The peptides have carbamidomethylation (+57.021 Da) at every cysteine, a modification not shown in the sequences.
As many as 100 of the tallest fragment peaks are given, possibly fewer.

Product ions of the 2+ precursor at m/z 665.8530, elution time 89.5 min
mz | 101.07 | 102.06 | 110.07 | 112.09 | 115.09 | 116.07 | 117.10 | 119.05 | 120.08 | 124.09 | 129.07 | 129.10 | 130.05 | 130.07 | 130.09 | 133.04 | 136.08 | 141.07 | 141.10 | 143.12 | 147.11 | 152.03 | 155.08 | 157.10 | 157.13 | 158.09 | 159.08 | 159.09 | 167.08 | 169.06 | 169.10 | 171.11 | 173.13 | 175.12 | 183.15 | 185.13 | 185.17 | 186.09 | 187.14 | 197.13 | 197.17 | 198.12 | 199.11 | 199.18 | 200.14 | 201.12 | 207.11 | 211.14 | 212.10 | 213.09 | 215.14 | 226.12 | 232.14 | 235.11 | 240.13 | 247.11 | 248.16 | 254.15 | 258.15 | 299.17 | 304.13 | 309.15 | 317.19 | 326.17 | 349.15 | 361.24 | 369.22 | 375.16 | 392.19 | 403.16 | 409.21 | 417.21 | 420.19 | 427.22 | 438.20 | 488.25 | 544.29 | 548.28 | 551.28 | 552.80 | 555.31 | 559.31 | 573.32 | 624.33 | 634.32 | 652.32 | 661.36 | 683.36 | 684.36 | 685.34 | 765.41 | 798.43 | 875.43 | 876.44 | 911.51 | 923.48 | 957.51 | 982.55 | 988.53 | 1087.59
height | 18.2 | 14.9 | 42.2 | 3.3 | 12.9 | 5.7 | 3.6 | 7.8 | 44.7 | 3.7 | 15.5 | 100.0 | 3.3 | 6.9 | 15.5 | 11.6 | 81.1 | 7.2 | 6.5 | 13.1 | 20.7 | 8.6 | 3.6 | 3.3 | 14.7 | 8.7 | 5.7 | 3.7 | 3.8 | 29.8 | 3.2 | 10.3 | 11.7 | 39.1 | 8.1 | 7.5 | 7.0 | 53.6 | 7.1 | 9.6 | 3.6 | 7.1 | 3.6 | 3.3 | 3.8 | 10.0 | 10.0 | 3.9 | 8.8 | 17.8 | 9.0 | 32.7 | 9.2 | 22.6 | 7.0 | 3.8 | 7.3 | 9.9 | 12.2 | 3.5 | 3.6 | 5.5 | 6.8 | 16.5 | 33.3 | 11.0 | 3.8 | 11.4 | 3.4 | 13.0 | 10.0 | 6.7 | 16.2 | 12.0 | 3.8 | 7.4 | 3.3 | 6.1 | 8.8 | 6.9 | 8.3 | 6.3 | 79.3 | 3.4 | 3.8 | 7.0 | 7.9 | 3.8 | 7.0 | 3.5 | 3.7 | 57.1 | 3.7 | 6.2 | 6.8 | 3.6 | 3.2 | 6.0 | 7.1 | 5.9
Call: GQYAIPQPDLTK
Match confidence: 99%
Molecular formula: C60H95N15O19 | Calculated monoisotopic mass: 1329.6929 Da | Mass error: -1.1 ppm | Source protein: Poly(rC)-binding protein 2 (PCBP2, Q15366) | Residues the ladder does not order: G1-Q2, P6-Q7, P8-D9
Ion assignments: y1 +K (147.11), y2 +T (248.16), y3 +L (361.24), y5 +PD (573.32), y7 +PQ (798.43), y8 +I (911.51), y9 +A (982.55), b2 +GQ (186.09), b3 +Y (349.15), b4 +A (420.19), y1-H2O (129.10), y1-NH3 (130.09), y5-H2O (555.31), y6-NH3 (684.36), b2-NH3 (169.06), b4-NH3 (403.16), a2 (158.09), a4 (392.19), int. PDL (326.17), int. PDLT (427.22), int. PQPD (438.20), int. PQPDL (551.28), imm. Q (101.07), imm. Y (136.08)

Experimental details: The material is from Homo sapiens. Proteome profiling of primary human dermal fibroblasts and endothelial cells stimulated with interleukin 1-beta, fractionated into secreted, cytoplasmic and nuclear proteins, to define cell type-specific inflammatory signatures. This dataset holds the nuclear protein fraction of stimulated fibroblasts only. Conditions of this sample: material: fibroblast cells; treatment: interleukin 1-beta; extract: nuclear protein fraction; method: data-dependent LC-MS/MS, Q Exactive, label-free. MS/MS fragmentation: HCD.